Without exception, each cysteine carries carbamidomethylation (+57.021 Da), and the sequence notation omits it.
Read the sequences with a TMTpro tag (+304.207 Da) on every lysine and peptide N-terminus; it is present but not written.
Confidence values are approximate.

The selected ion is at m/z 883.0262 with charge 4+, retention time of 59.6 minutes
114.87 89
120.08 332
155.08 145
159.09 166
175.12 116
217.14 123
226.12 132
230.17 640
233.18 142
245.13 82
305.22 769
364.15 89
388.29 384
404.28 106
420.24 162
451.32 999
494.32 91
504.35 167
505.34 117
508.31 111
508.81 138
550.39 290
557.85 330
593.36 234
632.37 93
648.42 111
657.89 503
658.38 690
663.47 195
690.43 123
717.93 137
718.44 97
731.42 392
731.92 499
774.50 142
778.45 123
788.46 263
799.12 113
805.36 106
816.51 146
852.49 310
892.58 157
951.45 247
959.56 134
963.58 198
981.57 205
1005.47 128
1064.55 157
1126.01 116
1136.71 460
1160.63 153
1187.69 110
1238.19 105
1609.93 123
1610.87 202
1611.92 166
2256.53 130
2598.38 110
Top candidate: DKYVAEFLEWAKPFTQLVK (confident)
Organism: Mus musculus
Labelled peaks:
120.08 → immonium F
159.09 → immonium W
305.22 → intact tag
420.24 → b1
451.32 → y1
508.31 → b3 2+
508.81 → b3 2+ isotope
550.39 → y2
557.85 → b4 2+
593.36 → b5 2+
657.89 → b6 2+
658.38 → b6 2+ isotope
663.47 → y3
690.43 → int. WAK
731.42 → b7 2+
731.92 → b7 2+ isotope
774.50 → y4-NH3
852.49 → b9 2+
892.58 → y5
1136.71 → y7

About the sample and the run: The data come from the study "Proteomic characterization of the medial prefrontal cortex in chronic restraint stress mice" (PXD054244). The sample under study is from Mus musculus. Conditions of this sample: material: medial prefrontal cortex. Digestion protease: trypsin. Measured on Orbitrap Fusion Lumos.